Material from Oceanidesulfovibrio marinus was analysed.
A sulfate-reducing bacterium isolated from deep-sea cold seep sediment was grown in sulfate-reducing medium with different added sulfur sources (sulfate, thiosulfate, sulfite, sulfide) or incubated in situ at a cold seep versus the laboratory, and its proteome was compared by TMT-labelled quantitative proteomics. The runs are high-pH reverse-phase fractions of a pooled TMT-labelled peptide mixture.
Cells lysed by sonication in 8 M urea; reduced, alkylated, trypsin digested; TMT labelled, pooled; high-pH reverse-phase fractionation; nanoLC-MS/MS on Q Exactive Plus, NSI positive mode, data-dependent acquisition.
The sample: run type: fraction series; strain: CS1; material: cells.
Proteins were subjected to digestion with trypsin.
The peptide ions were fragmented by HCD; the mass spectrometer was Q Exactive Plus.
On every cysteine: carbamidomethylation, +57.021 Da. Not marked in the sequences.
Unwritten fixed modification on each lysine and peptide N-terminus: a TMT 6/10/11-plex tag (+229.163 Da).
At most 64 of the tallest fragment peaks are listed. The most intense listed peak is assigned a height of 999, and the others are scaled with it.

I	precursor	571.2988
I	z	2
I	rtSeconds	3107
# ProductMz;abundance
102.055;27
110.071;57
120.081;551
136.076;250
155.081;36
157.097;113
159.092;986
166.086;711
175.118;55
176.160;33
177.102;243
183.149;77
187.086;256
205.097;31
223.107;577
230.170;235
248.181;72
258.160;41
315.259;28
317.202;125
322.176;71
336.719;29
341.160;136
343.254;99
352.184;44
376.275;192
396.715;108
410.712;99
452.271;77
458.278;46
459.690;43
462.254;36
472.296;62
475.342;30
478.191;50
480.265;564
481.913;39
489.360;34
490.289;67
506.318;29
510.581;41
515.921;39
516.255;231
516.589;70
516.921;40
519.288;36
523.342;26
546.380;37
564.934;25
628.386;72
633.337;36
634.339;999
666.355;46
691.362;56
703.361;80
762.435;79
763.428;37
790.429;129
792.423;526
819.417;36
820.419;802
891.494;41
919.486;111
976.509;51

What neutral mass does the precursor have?
(m/z − 1.00728) × 2 = 1140.583 Da.

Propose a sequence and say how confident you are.
SYPGWVGF [0.99]

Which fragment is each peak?
166.086 y1, 223.107 y2, 322.176 y3, 317.202 b1, 480.265 b2, 634.339 b4, 820.419 b5, 919.486 b6, 976.509 b7, 205.097 y2-H2O, 462.254 b2-H2O, 452.271 a2, 792.423 a5, 891.494 a6, 155.081 int(PG), 157.097 int(VG), 341.160 int(PGW), 120.081 imm. F, 136.076 imm. Y, 159.092 imm. W, 230.170 whole tag